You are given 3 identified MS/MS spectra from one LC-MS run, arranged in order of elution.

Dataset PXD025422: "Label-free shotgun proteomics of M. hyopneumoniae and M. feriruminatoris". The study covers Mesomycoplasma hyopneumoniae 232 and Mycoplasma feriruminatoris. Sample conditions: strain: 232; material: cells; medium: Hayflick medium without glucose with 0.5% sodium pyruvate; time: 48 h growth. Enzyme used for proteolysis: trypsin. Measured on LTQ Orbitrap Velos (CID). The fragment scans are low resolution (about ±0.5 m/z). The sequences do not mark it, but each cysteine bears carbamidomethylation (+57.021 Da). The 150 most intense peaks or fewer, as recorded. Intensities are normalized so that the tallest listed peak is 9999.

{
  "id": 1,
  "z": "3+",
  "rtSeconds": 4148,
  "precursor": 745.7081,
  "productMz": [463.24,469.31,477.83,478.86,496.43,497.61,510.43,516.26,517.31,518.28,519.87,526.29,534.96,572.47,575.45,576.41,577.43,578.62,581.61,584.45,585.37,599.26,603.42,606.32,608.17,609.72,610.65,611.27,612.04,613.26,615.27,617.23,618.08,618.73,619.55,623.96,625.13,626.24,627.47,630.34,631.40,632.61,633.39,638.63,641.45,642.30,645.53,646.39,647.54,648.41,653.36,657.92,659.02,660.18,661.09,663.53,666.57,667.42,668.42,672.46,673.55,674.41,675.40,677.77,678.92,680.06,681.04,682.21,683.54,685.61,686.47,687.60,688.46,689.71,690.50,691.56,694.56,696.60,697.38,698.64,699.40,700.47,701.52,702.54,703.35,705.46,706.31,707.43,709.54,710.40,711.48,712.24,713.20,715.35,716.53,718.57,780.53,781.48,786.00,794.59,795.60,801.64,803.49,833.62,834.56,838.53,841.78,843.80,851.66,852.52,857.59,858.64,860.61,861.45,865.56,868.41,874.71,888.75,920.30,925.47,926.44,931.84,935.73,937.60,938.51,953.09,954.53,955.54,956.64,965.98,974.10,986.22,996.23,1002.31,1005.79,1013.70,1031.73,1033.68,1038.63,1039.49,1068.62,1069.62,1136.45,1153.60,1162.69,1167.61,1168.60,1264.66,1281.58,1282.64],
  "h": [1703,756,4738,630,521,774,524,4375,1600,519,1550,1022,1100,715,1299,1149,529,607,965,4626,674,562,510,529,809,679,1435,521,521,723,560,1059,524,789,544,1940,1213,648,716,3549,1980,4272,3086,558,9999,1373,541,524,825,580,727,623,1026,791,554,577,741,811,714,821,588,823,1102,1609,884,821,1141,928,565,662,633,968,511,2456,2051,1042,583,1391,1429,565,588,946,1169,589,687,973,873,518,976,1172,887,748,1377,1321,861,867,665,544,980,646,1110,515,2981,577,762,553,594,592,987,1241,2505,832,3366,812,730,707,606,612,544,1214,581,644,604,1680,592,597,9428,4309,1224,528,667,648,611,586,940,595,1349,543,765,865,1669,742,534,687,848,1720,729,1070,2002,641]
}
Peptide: KPFNHEGDLENPLNNPMLR (90%)
Formula: C97H151N29O30S | Theoretical neutral mass: 2234.0902 Da | Precursor mass error: +5.5 ppm | Share of listed intensity explained: 37% | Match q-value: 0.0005 | Protein: Uncharacterized protein (mhp445, Q600L0) | Order not fixed by the main ion series: K1-D8, L13-N14, P16-R19
Peak annotations:
463.24,b8^2+
477.83,y8^2+
516.26,y4
517.31,y4 isotope
519.87,b9^2+
534.96,y9^2+
584.45,b10^2+
630.34,y5
641.45,b11^2+
803.49,b14^2+
857.59,y7
858.64,y7 isotope
860.61,b15^2+
925.47,b8
926.44,b8 isotope
954.53,y8
955.54,y8 isotope
1068.62,y9
1069.62,y9 isotope
1167.61,b10
1168.60,b10 isotope
1281.58,b11
1282.64,b11 isotope

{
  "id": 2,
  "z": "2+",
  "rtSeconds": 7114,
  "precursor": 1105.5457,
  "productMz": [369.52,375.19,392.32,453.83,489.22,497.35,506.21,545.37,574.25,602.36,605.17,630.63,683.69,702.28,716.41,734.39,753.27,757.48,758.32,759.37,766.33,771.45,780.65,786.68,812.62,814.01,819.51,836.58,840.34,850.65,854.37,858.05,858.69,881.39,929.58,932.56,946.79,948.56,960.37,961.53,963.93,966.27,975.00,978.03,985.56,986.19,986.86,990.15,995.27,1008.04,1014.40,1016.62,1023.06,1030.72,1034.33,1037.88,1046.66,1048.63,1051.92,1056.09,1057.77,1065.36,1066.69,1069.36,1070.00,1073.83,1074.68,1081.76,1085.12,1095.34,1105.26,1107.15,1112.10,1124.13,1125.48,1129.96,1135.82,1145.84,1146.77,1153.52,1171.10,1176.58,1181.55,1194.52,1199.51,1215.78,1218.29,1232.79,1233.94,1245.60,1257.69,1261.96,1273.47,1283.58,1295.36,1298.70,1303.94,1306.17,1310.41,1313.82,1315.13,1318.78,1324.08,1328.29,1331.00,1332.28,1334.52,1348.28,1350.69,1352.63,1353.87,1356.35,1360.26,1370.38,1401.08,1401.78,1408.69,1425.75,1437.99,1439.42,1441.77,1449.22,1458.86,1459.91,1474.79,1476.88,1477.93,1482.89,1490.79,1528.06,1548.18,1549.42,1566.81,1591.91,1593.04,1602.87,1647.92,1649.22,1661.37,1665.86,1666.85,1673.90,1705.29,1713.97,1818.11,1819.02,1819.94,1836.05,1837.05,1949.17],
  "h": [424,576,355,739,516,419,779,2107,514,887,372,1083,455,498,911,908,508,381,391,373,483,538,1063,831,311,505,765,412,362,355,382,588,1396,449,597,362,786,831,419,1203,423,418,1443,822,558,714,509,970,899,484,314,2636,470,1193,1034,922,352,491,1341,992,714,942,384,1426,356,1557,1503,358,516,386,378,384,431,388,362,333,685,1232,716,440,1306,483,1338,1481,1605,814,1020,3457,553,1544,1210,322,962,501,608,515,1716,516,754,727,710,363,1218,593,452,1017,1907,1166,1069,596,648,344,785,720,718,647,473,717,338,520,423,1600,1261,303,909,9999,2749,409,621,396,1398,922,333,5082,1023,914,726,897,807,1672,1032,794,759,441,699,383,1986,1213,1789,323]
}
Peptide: NFEDLDPFSESATIVGILDK (99%)
Formula: C99H152N22O35 | Theoretical neutral mass: 2209.0790 Da | Precursor mass error: -1.0 ppm | Share of listed intensity explained: 37% | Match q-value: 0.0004 | Protein: ATP binding protein (mglA, Q600X6) | Order not fixed by the main ion series: N1-F2, P7-F8, G16-I17, L18-K20
Peak annotations:
489.22,b4-NH3
506.21,b4
545.37,y5
602.36,b5-NH3
716.41,b6-H2O
734.39,b6
757.48,y7
858.69,y8
929.58,y9
961.53,b8-NH3
975.00,y18^2+
1016.62,y10
1145.84,y11
1146.77,y11 isotope
1176.58,b10-H2O
1194.52,b10
1215.78,y12-NH3
1232.79,y12
1233.94,y12 isotope
1352.63,b12
1458.86,y14-H2O
1476.88,y14
1477.93,y14 isotope
1566.81,b14
1591.91,y15
1593.04,y15 isotope
1647.92,b15-H2O
1665.86,b15
1666.85,b15 isotope
1819.94,y17
1836.05,b17

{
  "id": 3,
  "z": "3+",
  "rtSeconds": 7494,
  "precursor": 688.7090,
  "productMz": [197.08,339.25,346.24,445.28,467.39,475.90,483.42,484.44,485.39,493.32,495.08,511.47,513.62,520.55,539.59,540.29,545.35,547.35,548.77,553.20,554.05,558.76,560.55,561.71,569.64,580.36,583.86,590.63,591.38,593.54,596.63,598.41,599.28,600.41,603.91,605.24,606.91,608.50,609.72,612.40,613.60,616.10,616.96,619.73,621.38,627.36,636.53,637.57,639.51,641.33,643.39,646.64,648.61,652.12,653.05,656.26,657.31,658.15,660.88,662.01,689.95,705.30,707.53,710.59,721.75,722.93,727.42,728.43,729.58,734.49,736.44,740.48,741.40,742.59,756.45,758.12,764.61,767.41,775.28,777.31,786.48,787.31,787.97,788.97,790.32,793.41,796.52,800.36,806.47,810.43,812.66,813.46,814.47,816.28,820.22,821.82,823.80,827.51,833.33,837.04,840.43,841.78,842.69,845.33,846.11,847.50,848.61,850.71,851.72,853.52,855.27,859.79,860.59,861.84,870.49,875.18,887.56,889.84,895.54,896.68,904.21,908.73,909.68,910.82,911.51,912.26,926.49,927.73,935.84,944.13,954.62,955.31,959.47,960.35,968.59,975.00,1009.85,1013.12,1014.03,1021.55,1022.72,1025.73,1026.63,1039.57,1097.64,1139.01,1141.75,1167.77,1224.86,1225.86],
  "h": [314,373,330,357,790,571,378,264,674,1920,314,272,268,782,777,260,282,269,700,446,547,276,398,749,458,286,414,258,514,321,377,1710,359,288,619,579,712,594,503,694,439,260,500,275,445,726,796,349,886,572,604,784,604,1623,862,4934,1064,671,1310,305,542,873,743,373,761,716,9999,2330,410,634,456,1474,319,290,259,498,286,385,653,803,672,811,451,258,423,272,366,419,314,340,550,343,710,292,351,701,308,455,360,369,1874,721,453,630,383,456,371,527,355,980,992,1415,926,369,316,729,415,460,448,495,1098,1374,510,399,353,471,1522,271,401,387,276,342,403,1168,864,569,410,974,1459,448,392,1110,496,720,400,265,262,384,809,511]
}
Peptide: EINQLSQILGQIAYFAQK (99%)
Formula: C94H150N24O28 | Theoretical neutral mass: 2063.1051 Da | Precursor mass error: +0.0 ppm | Share of listed intensity explained: 32% | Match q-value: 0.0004 | Protein: Uncharacterized protein (mhp478, Q600H7) | Order not fixed by the main ion series: E1-L5, S6-I8, A16-K18
Peak annotations:
346.24,y3
493.32,y4
598.41,b5
599.28,b5 isotope
656.26,y5
657.31,y5 isotope
705.30,b13^2+
727.42,y6
728.43,y6 isotope
840.43,y7
859.79,b15^2+
926.49,b8
968.59,y8
1025.73,y9
1026.63,y9 isotope
1039.57,b9
1224.86,b11
1225.86,b11 isotope